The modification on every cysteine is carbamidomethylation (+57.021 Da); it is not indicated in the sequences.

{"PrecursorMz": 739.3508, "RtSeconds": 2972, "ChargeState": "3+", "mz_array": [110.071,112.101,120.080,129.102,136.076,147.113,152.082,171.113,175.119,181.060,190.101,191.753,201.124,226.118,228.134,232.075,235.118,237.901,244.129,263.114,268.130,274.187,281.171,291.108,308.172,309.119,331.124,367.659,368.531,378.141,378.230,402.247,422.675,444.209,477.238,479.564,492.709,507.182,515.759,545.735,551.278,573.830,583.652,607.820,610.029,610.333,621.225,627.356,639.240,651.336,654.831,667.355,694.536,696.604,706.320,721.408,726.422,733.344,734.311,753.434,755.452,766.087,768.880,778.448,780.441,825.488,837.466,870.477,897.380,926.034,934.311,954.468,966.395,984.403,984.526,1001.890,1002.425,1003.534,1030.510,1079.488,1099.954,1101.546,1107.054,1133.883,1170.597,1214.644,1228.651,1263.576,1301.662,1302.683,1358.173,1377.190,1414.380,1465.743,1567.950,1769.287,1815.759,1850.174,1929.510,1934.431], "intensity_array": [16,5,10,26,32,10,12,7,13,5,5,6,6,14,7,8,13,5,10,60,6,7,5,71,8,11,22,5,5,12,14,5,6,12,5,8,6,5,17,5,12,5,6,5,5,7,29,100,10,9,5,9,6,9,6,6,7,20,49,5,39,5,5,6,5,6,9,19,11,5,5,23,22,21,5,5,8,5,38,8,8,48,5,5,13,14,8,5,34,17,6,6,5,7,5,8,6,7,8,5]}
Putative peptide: [+42.0106]-HESENLYSIACDKPQQVR (near certain, 99%)
Chemical formula: C93H146N28O33S
Mass error: -1.0 ppm
Matched intensity: 61%
Cleavages seen: 12 of 17
Protein match: Collagen alpha-2(VI) chain (COL6A2, P12110)
Residues whose order the peaks leave open: H1-E2, S3-N5, L6-Y7, P14-Q15
Assigned peaks: 175.119 [y1] | 274.187 [y2] | 402.247 [y3] | 627.356 [y5] | 755.452 [y6] | 378.230 [y6^2+] | 870.477 [y7] | 1030.510 [y8] | 515.759 [y8^2+] | 1101.546 [y9] | 551.278 [y9^2+] | 607.820 [y10^2+] | 1301.662 [y11] | 651.336 [y11^2+] | 954.468 [y16^2+] | 309.119 [b2] | 639.240 [b5] | 1002.425 [b8] | 610.333 [y5-NH3] | 291.108 [b2-H2O] | 378.141 [b3-H2O] | 507.182 [b4-H2O] | 621.225 [b5-H2O] | 734.311 [b6-H2O] | 367.659 [b6-H2O^2+] | 897.380 [b7-H2O] | 984.403 [b8-H2O] | 492.709 [b8-H2O^2+] | 152.082 [a1] | 733.344 [precursor-H2O^3+] | 201.124 [internal SI] | 226.118 [internal PQ] | 228.134 [internal NL] | 232.075 [internal AC] | 244.129 [internal DK] | 331.124 [internal SEN] | 444.209 [internal SENL] | 110.071 [immonium H] | 136.076 [immonium Y]

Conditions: The sample analysed here came from Homo sapiens. Experimental condition: clinical group: histologically normal; time: adult; material: rectum; extract: SDS-PAGE gel protein fractionation; method: gel fractionation, LTQ Orbitrap Elite; fraction: 10. The peptides result from digestion with trypsin. Fragmentation was carried out by HCD.